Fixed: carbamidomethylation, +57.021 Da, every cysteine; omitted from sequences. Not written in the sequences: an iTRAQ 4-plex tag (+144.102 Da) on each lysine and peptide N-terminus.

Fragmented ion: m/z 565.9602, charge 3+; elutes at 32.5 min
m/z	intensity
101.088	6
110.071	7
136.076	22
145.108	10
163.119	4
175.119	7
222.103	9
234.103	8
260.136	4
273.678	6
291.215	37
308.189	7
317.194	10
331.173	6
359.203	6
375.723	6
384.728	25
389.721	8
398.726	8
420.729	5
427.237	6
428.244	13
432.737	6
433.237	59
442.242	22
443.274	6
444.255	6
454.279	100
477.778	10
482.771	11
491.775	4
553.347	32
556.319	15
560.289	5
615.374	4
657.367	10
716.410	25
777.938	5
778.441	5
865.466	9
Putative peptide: N[Deamidated]ALWHTGNTPGQVR (prob. 0.75)
Observed mass: 1694.859 Da
Annotated peaks:
ion	m/z
immonium H	110.07
intact tag	145.11
y1	175.12
b1	260.14
b2	331.17
y4-NH3	442.24
b3	444.26
y5	556.32
p-NH3³⁺	560.29
y6	657.37

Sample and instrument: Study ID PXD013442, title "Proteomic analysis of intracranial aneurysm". The sample analysed here came from Homo sapiens. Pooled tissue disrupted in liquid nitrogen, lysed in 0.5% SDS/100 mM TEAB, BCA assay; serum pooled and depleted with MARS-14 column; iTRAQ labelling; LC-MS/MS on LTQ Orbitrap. Sample details: material: brain vessel tissue; groups in itraq mix: control and three intracranial aneurysm subgroups (pooled). The protease used was trypsin. Setup: LTQ Orbitrap, HCD.